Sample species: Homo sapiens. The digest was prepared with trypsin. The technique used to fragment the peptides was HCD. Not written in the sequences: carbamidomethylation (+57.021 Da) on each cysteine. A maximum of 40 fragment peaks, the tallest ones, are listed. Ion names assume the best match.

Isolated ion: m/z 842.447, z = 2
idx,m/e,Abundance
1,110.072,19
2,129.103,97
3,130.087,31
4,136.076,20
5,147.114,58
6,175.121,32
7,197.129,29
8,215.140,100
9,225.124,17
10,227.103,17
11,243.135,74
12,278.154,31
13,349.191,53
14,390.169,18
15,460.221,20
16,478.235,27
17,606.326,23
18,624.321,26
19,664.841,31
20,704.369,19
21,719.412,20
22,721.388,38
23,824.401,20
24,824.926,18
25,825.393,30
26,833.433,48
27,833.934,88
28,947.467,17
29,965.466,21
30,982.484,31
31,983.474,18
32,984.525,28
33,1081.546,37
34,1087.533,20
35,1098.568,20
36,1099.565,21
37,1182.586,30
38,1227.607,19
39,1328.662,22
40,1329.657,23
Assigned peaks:
147.114 y1
278.154 y2
349.191 y3
478.235 y4
606.326 y5
719.412 y6
984.525 y8
1098.568 y9
1227.607 y10
1328.662 y11
664.841 y11 2+
721.388 y12 2+
243.135 b2
965.466 b8
129.103 y1-H2O
130.087 y1-NH3
460.221 y4-H2O
1081.546 y9-NH3
225.124 b2-H2O
947.467 b8-H2O
215.140 a2
833.433 precursor-H2O 2+
833.934 precursor-NH3 2+
110.072 imm H
1099.565 y9 isotope
1329.657 y11 isotope
Interpretation: ELLTENHQLKEAMK [99%]
Chemical formula: C72H122N20O24S; Monoisotopic mass: 1682.8662 Da; Share of listed intensity explained: 75%; Source protein: Optineurin (OPTN, Q96CV9); Residues: 46-59; Taxon: Homo sapiens; Precursor neutral mass: 1682.879 Da; Residues the ladder does not order: E1-L2, H7-Q8